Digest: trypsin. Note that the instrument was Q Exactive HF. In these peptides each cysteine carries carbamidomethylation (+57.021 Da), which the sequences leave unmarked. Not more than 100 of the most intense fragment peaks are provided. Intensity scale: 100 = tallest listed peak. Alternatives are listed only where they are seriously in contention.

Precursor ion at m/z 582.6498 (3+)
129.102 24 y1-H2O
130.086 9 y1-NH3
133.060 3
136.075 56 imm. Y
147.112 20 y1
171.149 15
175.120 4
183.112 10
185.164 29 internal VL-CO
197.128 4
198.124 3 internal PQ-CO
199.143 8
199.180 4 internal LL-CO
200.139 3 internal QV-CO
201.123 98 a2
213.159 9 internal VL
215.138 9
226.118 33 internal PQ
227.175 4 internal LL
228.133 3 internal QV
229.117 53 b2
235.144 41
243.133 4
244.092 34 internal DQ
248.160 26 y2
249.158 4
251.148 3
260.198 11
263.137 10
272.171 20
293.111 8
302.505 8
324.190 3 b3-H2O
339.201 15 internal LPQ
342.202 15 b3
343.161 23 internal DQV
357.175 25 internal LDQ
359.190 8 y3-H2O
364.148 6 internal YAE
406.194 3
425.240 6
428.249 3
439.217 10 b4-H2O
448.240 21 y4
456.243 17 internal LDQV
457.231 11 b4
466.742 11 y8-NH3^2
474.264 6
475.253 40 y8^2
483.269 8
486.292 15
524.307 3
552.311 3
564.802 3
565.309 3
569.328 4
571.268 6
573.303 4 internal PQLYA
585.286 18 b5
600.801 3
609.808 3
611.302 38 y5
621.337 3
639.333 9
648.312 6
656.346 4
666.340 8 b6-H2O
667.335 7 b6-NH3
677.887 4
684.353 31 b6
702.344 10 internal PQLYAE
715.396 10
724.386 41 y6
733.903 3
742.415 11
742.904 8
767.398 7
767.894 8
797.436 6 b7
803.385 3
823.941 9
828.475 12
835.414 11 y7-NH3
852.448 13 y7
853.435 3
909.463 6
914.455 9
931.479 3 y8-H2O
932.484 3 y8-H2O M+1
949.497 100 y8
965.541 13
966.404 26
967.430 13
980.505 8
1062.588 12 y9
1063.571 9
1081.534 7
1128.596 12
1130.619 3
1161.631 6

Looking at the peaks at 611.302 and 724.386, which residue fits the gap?
The gap comes to 113.084. The residue that fits is leucine or isoleucine (L/I), residue mass 113.084.

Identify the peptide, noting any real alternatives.
DLLDQVLPQLYAETK, very high
Another precursor seems to contribute: VYEILYHLTQPEIK, 3+, precursor 582.65. Ions: y2 260.198, b2 263.137, y4 486.292, y6 715.396, y7 828.475, y8 965.541, y9 1128.596